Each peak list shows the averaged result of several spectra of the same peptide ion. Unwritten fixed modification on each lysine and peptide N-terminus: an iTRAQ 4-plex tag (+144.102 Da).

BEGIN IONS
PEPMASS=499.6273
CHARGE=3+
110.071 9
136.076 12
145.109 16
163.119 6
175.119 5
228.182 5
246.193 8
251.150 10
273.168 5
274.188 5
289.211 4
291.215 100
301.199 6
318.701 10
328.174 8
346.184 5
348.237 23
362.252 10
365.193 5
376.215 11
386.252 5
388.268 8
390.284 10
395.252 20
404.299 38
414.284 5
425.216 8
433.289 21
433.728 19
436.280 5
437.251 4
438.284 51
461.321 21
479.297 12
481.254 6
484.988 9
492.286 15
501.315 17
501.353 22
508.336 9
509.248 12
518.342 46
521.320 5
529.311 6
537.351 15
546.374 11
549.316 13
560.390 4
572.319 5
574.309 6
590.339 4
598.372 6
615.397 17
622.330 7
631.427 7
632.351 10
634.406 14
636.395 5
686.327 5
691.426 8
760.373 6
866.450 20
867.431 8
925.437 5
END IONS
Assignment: LHLQDDINIK
Confidence: very strong, 99%
Matched intensity: 43%
Bond coverage: 8 of 9
Annotation:
y1: 291.215
y3: 518.342
y2: 404.299
b6: 866.450
b2: 395.252
b6++: 433.728
y3-NH3: 501.315
cleaved tag: 145.109
b5++: 376.215
internal HL: 251.150
b4++: 318.701
b3: 508.336
imm. H: 110.071
b6-NH3++: 425.216
y4: 631.427
b4: 636.395
y1-NH3: 274.188

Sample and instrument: The sample under study is from Plasmodium falciparum. Fragmentation technique: HCD.